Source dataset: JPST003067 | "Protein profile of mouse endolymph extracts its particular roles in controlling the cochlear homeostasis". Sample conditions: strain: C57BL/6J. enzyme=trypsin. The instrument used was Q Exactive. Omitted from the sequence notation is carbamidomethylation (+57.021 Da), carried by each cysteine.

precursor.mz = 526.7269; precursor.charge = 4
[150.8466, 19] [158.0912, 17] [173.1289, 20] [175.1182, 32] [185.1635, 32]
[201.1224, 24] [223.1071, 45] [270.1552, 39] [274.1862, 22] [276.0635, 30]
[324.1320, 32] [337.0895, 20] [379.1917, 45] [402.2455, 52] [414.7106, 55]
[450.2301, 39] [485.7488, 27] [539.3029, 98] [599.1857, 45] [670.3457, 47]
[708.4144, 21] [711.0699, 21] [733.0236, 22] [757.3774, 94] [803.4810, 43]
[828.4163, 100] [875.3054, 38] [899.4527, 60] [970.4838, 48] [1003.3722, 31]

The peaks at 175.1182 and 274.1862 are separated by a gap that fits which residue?
The residue matching the gap of 99.0680 is valine (V), residue mass 99.0684.

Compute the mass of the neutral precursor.
2102.878 Da, i.e. (m/z − 1.00728) × 4.

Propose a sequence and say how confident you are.
DCADHFEQMAAASMHQVR [99%]

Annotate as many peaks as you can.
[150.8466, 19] [unknown] [158.0912, 17] [y1-NH3] [173.1289, 20] [unknown] [175.1182, 32] [y1] [185.1635, 32] [unknown]
[201.1224, 24] [unknown] [223.1071, 45] [unknown] [270.1552, 39] [y4++] [274.1862, 22] [y2] [276.0635, 30] [b2]
[324.1320, 32] [internal ADH] [337.0895, 20] [unknown] [379.1917, 45] [y6++] [402.2455, 52] [y3] [414.7106, 55] [y7++]
[450.2301, 39] [y8++] [485.7488, 27] [y9++] [539.3029, 98] [y4] [599.1857, 45] [b5] [670.3457, 47] [y5]
[708.4144, 21] [unknown] [711.0699, 21] [unknown] [733.0236, 22] [unknown] [757.3774, 94] [y6] [803.4810, 43] [unknown]
[828.4163, 100] [y7] [875.3054, 38] [b7] [899.4527, 60] [y8] [970.4838, 48] [y9] [1003.3722, 31] [b8]